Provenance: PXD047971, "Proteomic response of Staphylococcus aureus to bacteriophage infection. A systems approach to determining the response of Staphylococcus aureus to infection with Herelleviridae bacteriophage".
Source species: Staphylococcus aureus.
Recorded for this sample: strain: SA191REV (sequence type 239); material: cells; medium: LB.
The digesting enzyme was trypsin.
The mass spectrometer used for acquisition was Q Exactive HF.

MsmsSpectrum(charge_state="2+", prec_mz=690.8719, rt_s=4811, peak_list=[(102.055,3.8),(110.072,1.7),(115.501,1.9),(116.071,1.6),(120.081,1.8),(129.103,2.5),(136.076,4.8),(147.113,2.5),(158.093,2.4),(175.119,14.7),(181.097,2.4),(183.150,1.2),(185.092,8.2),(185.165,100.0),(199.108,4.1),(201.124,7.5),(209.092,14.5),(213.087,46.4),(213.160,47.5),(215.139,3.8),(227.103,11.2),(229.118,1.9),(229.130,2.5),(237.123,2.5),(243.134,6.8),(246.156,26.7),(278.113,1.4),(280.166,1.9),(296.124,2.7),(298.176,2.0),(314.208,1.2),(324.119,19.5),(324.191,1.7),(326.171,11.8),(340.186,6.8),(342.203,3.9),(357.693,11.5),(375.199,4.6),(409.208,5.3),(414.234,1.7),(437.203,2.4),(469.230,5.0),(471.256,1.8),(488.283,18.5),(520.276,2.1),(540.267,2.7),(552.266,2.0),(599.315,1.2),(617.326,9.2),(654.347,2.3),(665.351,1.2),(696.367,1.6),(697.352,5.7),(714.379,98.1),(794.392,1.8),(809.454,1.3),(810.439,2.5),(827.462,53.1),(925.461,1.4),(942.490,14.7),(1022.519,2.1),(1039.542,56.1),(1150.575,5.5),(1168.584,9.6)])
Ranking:
- VIEPDLPELEAR [0.99]
Mods: none
Chemical formula: C61H101N15O21
Monoisotopic mass: 1379.7296 Da
Precursor mass error: -0.3 ppm
Bonds covered: 10 of 11
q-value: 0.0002
Measured neutral mass: 1379.729 Da
Order not shown by the fragments: V1-I2
Peak assignments:
  185.17 a_2
  714.38 y_6
  1039.54 y_9
  827.46 y_7
  213.16 b_2
  213.09 int. PD
  246.16 y_2
  488.28 y_4
  175.12 y_1
  942.49 y_8
  209.09 int. EP-H2O
  326.17 int. PDL
  357.69 y_6²⁺
  227.10 int. EP
  1168.58 y_10
  617.33 y_5
  185.09 int. PD-CO
  201.12 int. DL-CO
  243.13 int. IE
  340.19 int. IEP
  697.35 y_6-NH3
  1150.58 y_10-H2O
  469.23 int. PELE
  375.20 y_3
  199.11 int. EP-CO
  342.20 b_3
  215.14 int. IE-CO
  102.06 E immonium
  540.27 int. PELEA
  229.13 y_2-NH3
  810.44 y_7-NH3
  158.09 y_1-NH3
  520.28 y_9²⁺
  1022.52 y_9-NH3
  552.27 int. PDLPE
  229.12 int. DL
  471.26 y_4-NH3
  324.19 b_3-H2O
  414.23 y_7²⁺
  696.37 y_6-H2O
  925.46 y_8-NH3
  809.45 y_7-H2O
  599.32 y_5-H2O
  665.35 int. PDLPEL
  314.21 a_3